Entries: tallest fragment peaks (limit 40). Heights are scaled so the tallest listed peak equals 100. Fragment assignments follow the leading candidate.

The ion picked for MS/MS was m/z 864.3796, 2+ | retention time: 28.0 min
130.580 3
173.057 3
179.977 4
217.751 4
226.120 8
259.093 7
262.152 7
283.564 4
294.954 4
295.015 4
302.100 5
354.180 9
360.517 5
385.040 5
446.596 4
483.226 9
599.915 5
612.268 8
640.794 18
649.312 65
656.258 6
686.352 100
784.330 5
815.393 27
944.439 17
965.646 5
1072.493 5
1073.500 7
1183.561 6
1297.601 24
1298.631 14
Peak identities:
y(6) 686.35
y(11)(2+) 649.31
y(7) 815.39
y(11) 1297.60
y(11)-NH3(2+) 640.79
y(8) 944.44
internal PQQ 354.18
internal EPQQ 483.23
internal PQQEE 612.27
internal PQ 226.12
internal EE 259.09
y(2) 262.15
y(9) M+1 1073.50
b(6) 656.26
y(9) 1072.49
b(3) 302.10
b(2) 173.06
Proposed sequence: GDEEPQQEEPPTESR
Estimated probability: 99%
Modified residues: none
Formula: C69H106N20O32
Monoisotopic mass: 1726.7282 Da
Intensity explained: 82%
Neutral mass: 1726.745 Da
Residues the ladder does not order: G1-D2, P5-Q6, P10-E13, S14-R15

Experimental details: Sample organism: Homo sapiens. Precursors were fragmented using HCD.